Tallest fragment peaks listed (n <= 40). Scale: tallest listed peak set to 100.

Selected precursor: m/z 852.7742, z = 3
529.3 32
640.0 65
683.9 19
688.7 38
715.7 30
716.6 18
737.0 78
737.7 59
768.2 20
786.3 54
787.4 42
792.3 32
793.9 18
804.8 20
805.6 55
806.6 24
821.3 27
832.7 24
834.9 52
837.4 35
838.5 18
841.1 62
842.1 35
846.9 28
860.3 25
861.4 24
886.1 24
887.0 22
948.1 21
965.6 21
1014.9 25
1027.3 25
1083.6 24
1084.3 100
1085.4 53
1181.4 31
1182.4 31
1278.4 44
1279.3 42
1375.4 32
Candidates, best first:
#1 (+229.16)-LADVSAPSGGPPPPHSPYSGPPSR	0.99
PTMs: a TMT 6/10/11-plex tag on the N-terminus
Chemical formula: C111[13C]4H175N30[15N]O35
Precursor mass error: +1.4 ppm
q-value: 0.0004
Protein's organism: Mus musculus
Observed mass: 2555.301 Da
Order not shown by the fragments: L1-D3, V4-A6, G10-P13, P14-H15, P17-R24
Ions assigned:
860.3: y8
1181.4: y11
793.9: y16²⁺
837.4: y17²⁺
886.1: y18²⁺
1014.9: y21²⁺
529.3: b3
786.3: b6
1027.3: b9
805.6: b15²⁺
768.2: b6-H2O
640.0: b12²⁺ or y12²⁺
688.7: y13²⁺ or b13²⁺
737.0: y14²⁺ or b14²⁺
1084.3: y10 or b10
1278.4: y12 or b12
1375.4: y13 or b13
846.9: p-H2O³⁺

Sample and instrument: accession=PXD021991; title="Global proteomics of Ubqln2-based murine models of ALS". Species in the dataset: Homo sapiens and Mus musculus. Sample conditions: material: hippocampus; tmt channels: Ubqln2 knockout and wild type littermates mixed; method: TMT10-plex SPS-MS3, Orbitrap Fusion; fraction: 5. Peptides were generated by digestion with trypsin. The technique used to fragment the peptides was CID. The fragment scans are low resolution (about ±0.5 m/z).